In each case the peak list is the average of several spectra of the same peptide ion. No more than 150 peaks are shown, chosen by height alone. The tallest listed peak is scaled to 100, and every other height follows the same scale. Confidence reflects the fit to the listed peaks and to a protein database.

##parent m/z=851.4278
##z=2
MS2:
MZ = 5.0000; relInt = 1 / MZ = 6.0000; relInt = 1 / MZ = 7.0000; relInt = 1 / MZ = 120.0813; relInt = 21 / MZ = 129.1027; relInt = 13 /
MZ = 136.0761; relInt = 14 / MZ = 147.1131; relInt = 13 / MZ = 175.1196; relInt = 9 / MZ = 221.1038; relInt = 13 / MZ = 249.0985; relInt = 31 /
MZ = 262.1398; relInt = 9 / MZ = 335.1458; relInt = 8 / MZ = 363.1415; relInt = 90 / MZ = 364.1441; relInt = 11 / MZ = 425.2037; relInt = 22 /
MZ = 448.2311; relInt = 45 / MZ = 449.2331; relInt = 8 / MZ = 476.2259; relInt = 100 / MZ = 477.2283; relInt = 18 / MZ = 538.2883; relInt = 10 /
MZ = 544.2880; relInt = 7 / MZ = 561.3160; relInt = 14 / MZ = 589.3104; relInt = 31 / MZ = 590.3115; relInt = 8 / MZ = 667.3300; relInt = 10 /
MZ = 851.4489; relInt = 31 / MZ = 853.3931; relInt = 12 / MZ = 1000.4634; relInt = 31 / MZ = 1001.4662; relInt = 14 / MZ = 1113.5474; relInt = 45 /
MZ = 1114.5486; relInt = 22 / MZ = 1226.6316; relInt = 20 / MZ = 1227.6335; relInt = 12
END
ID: Q[-17.0265]HNLIIFADEIYDK
Estimated probability: 99%
Intensity explained: 93%
Backbone bonds with an ion: 11 of 13
From protein: Glutamate-pyruvate aminotransferase AlaA (alaA, P0A959)
Position in protein: 199-212
Species: Escherichia coli
Residues whose order the peaks leave open: Q1-H2, A8-D9
Fragment matches: 147.11 is y(1)+; 262.14 is y(2)+; 425.20 is y(3)+; 538.29 is y(4)+; 667.33 is y(5)+; 853.39 is y(7)+; 1000.46 is y(8)+; 1113.55 is y(9)+; 1226.63 is y(10)+; 249.10 is b(2)+; 363.14 is b(3)+; 476.23 is b(4)+; 589.31 is b(5)+; 129.10 is y(1)-H2O+; 221.10 is a(2)+; 335.15 is a(3)+; 448.23 is a(4)+; 561.32 is a(5)+; 120.08 is immonium F; 136.08 is immonium Y; 364.14 is b(3)+ iso1; 449.23 is a(4)+ iso1; 477.23 is b(4)+ iso1; 590.31 is b(5)+ iso1; 1001.47 is y(8)+ iso1; 1114.55 is y(9)+ iso1; 1227.63 is y(10)+ iso1

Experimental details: This sample is of Escherichia coli origin. Precursor fragmentation: HCD.